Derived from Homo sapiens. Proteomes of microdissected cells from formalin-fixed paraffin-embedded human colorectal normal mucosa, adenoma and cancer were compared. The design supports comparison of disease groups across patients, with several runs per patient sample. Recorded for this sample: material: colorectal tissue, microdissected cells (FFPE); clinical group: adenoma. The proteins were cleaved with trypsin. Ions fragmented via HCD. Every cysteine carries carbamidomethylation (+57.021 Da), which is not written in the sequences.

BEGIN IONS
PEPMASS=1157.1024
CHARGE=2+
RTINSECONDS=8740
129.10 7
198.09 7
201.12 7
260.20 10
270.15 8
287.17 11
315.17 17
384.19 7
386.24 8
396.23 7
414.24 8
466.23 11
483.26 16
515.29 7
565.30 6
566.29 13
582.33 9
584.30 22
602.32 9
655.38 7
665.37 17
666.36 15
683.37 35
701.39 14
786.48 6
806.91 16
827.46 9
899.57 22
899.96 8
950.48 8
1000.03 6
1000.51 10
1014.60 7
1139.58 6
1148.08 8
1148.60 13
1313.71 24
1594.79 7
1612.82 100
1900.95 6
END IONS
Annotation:
m/z 129.10: y1-H2O+
m/z 198.09: b3-H2O+
m/z 201.12: int(VT)
m/z 260.20: y2+
m/z 287.17: a4+
m/z 315.17: b4+
m/z 386.24: a5+
m/z 396.23: b5-H2O+
m/z 414.24: b5+
m/z 515.29: b6+
m/z 584.30: b7-H2O+
m/z 602.32: b7+
m/z 683.37: b8-H2O+
m/z 701.39: b8+
m/z 786.48: y7+
m/z 806.91: y15++
m/z 899.57: y8+
m/z 899.96: y17++
m/z 950.48: y18++
m/z 1000.03: y19++
m/z 1014.60: y9+
m/z 1148.60: precursor-NH3++
m/z 1313.71: y12+
m/z 1612.82: y15+
Rank 1: GTGVVTSVPSDSPDDIAALRDLK
ID confidence: probable, 90%
Elemental formula: C98H165N27O37
Precursor mass error: +1.8 ppm
Intensity explained: 71%
Backbone bonds with an ion: 10 of 22
Taxon: Homo sapiens
Residues whose order the peaks leave open: G1-V4, P9-D11, S12-D14, A17-D21, L22-K23